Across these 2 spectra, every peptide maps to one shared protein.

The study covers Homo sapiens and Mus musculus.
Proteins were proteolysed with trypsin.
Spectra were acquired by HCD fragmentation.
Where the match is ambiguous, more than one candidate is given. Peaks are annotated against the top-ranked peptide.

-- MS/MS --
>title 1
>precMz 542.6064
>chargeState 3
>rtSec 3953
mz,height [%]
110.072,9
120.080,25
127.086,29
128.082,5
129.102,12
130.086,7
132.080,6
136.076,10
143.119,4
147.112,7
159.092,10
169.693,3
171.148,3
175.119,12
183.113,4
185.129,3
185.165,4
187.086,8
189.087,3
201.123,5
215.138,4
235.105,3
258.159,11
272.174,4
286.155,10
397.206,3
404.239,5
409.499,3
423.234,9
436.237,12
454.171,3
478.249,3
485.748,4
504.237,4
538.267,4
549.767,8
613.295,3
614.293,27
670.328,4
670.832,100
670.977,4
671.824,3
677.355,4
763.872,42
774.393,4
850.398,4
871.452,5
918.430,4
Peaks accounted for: 175.119 is y1 | 423.234 is y3 | 538.267 is y4 | 485.748 is y7^2+ | 549.767 is y8^2+ | 614.293 is y9^2+ | 670.832 is y10^2+ | 763.872 is y11^2+ | 286.155 is b2 | 258.159 is a2 | 120.080 is F immonium | 159.092 is W immonium
Possible sequences:
1. VWIEQFERDFTR | high

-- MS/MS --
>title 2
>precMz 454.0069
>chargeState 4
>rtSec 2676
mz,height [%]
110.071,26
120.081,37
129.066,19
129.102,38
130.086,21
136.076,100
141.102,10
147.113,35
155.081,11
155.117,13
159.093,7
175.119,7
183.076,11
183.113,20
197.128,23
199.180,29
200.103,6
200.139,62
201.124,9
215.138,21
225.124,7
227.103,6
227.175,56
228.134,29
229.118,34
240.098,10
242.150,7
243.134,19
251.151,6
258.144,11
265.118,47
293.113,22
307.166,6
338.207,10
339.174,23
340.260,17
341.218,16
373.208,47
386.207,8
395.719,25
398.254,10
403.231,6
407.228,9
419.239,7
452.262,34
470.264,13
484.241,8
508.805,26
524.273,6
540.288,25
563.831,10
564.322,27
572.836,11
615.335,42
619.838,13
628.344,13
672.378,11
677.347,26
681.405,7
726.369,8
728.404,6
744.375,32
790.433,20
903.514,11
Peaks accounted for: 147.113 is y1 | 403.231 is y3 | 540.288 is y4 | 677.347 is y5 | 339.174 is y5^2+ | 790.433 is y6 | 395.719 is y6^2+ | 903.514 is y7 | 452.262 is y7^2+ | 508.805 is y8^2+ | 572.836 is y9^2+ | 672.378 is y11^2+ | 228.134 is b2 | 341.218 is b3 | 470.264 is b4 | 129.102 is y1-H2O | 130.086 is y1-NH3 | 258.144 is y2-NH3 | 386.207 is y3-NH3 | 564.322 is y9-NH3^2+ | 628.344 is y10-NH3^2+ | 524.273 is b5-NH3 | 200.139 is a2 | 340.260 is int(LLL) | 110.071 is H immonium
Possible sequences:
1. NLLEAQQLLLHHQQK | high

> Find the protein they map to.
Nesprin-1 (Syne1, Q6ZWR6, Mus musculus).